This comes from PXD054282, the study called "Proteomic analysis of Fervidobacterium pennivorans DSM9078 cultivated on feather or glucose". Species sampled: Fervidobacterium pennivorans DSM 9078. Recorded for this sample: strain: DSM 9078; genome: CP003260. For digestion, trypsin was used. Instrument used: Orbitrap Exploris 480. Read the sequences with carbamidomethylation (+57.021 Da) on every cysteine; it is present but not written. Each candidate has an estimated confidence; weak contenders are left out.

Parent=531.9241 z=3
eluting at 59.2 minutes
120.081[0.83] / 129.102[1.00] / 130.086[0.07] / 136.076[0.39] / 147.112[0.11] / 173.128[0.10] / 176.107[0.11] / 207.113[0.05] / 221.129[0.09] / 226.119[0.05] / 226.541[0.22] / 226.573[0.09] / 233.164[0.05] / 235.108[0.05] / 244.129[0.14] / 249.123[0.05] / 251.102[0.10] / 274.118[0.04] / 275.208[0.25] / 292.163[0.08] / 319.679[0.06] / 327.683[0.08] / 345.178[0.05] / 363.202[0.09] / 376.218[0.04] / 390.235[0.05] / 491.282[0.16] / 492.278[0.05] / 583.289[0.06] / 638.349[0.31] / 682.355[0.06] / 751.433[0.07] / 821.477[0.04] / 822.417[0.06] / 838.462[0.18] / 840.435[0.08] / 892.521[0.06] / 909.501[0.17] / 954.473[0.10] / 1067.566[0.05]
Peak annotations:
129.102	y1-H2O
120.081	immonium F
136.076	immonium Y
147.112	y1
954.473	y8
221.129	a2
130.086	y1-NH3
249.123	b2
1067.566	y9
Best hit: FTDYLTYSHATFK 90%
Modifications: none
Monoisotopic mass: 1592.7511 Da
Precursor mass error: -0.4 ppm
Explained intensity: 47%
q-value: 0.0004
From protein: Uncharacterized protein (Ferpe_2000, H9UEV5)
Measured neutral mass: 1592.750 Da
Residues whose order the peaks leave open: F1-T2, D3-Y4, T6-F12
Further peaks fit a co-eluting peptide: YKFSGVASLFTDKK (3+, m/z 530.96): y2 275.208, b2 292.163, y3 390.235, y4 491.282, b5 583.289, y5 638.349, b6 682.355, y6 751.433, y7 838.462, y8 909.501